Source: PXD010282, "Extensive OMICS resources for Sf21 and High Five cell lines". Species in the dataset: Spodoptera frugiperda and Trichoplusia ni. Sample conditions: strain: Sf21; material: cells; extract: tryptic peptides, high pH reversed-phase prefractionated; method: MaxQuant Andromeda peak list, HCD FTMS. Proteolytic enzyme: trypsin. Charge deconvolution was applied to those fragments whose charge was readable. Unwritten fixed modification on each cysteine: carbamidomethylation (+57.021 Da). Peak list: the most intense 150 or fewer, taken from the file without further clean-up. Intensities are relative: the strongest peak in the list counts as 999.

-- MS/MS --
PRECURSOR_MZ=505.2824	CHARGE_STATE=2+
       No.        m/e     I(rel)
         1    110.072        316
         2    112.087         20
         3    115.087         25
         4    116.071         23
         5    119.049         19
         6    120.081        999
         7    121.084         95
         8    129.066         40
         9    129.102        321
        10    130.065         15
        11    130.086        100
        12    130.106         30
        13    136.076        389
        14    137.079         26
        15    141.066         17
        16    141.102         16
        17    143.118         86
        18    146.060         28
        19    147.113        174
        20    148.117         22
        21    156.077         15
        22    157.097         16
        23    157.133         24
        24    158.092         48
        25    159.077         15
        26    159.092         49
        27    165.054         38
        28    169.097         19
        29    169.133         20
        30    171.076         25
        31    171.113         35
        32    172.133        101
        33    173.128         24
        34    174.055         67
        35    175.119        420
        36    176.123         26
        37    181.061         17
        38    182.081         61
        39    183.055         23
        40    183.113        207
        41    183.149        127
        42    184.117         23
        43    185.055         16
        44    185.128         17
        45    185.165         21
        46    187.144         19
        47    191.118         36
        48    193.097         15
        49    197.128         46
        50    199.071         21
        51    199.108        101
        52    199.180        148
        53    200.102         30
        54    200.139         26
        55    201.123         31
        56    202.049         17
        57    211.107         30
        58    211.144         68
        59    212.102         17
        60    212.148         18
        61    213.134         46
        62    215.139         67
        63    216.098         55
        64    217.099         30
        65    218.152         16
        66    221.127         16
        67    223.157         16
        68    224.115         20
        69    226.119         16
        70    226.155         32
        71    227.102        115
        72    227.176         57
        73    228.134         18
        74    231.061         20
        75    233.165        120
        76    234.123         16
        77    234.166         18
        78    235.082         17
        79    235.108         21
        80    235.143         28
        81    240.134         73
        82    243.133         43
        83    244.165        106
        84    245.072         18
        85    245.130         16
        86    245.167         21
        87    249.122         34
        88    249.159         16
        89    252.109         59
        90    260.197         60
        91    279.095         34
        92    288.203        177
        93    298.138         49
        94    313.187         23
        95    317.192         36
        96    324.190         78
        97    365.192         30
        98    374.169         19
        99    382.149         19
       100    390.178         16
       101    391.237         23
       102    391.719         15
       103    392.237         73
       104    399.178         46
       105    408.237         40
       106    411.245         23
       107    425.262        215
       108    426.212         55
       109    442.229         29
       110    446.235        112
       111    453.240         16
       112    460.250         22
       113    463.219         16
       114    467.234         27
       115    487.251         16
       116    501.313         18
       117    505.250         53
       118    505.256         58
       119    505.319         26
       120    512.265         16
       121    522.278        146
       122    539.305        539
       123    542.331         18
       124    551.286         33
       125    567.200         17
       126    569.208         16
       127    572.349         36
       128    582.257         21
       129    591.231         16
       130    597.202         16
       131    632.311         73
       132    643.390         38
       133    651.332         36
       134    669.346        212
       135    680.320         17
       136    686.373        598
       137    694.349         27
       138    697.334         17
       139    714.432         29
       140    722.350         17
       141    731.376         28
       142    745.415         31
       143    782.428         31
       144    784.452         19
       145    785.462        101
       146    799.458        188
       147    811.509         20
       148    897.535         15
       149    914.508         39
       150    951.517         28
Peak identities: 175.119 (y1); 288.203 (y2); 425.262 (y3); 539.305 (y4); 686.373 (y5); 799.458 (y6); 211.107 (b2); 324.190 (b3); 158.092 (y1-NH3); 408.237 (y3-NH3); 522.278 (y4-NH3); 669.346 (y5-NH3); 782.428 (y6-NH3); 391.719 (y6-NH3(2+)); 193.097 (b2-H2O); 183.113 (a2); 224.115 (int. NH-CO); 252.109 (int. NH); 365.192 (int. NHI); 399.178 (int. FNH); 512.265 (int. LFNH); 110.072 (Imm-H); 112.087 (Imm-R-NH3); 120.081 (Imm-F); 121.084 (Imm-F 13C); 176.123 (y1 13C); 184.117 (a2 13C)
Top candidate: [-17.0265]-QVLFNHIR
ID confidence: near certain, 99%
Modified residues: cyclisation to pyroglutamate on the N-terminus
Calculated mass: 1008.5505 Da
Cleavages seen: 6 of 7
Measured neutral mass: 1008.550 Da